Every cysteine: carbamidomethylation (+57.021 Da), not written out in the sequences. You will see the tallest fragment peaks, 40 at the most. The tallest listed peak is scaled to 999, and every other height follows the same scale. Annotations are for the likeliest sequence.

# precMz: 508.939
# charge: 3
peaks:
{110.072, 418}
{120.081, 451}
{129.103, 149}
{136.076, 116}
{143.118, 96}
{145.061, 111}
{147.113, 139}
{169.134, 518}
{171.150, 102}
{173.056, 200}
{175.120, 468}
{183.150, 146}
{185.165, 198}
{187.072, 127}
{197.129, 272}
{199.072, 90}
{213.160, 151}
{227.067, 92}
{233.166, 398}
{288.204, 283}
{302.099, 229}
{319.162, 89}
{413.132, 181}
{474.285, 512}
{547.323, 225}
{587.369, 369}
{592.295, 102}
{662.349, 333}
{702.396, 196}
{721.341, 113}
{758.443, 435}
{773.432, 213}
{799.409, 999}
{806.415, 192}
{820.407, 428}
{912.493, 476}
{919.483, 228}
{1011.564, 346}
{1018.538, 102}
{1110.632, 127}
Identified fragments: 175.120 y1, 547.323 y5, 662.349 y6, 799.409 y7, 912.493 y8, 1011.564 y9, 1110.632 y10, 173.056 b2, 302.099 b3, 145.061 a2, 110.072 immonium H
Interpretation: DGELVVLHDTSLAR, 99%
Modifications: none | Molecular formula: C65H109N19O23 | Monoisotopic mass: 1523.7944 Da | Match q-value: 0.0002 | From protein: Glycerophosphoryl diester phosphodiesterase (ugpQ4, A0ABY3ZA53) | Protein positions: 75-88 | Organism: Streptomyces rimosus | Measured neutral mass: 1523.795 Da

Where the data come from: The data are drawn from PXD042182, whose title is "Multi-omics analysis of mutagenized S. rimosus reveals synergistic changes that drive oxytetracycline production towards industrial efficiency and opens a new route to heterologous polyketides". This sample is of Streptomyces rimosus subsp. rimosus origin. Sample details: material: cells. The peptides result from digestion with trypsin. Recorded on Q Exactive HF. Note that fragments of known charge are reported as if singly charged.